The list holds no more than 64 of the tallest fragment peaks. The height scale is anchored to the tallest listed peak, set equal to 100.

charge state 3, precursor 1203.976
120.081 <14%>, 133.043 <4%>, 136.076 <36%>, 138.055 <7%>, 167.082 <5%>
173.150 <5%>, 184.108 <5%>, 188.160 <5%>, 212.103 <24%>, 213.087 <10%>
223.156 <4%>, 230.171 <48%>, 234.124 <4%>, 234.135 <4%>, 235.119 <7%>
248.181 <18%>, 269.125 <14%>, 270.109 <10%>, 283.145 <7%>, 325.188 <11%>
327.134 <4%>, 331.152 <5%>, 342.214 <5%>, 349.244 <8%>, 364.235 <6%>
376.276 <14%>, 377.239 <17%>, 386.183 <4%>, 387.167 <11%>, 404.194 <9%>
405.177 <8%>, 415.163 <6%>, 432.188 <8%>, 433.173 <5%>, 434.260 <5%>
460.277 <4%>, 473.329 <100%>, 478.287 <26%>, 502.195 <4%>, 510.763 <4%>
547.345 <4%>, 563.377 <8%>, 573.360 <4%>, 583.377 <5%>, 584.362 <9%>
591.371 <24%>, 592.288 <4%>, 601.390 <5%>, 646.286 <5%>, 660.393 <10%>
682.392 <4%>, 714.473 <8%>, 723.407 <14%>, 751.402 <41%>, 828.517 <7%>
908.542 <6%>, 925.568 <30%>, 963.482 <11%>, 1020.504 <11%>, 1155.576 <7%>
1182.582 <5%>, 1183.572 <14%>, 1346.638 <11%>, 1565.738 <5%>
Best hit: (tmt)-FTLC(cam)PNGYYFAIDPNGYVLLHPNLQPK(tmt)
ID confidence: strong
Formula: C165[13C]8H255N37[15N]2O43S | Matched intensity: 70% | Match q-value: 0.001 | Protein match: Voltage-dependent calcium channel subunit alpha-2/delta-1 (Cacna2d1, O08532) | Protein's organism: Mus musculus | Residues whose order the peaks leave open: P5-Y8, Y9-H21
Ion assignments: 376.276 y1, 473.329 y2, 601.390 y3, 714.473 y4, 828.517 y5, 925.568 y6, 377.239 b1, 478.287 b2, 591.371 b3, 751.402 b4, 1182.582 b8, 583.377 y3-H2O, 584.362 y3-NH3, 908.542 y6-NH3, 460.277 b2-H2O, 573.360 b3-H2O, 349.244 a1, 563.377 a3, 723.407 a4, 184.108 int(PN-CO), 212.103 int(PN), 213.087 int(DP), 235.119 int(HP), 269.125 int(PNG), 325.188 int(PNL), 327.134 int(YY), 364.235 int(LLH), 432.188 int(PNGY), 120.081 imm F, 133.043 imm C(cam), 136.076 imm Y, 230.171 intact tag

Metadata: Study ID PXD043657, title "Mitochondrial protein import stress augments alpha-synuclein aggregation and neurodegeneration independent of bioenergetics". Material from Mus musculus was analysed. Recorded for this sample: material: spinal cord, Triton X-100 insoluble fraction; extract: 0.5% Triton X-100 insoluble fraction. Digestion: trypsin. Data were collected on Orbitrap Fusion Lumos.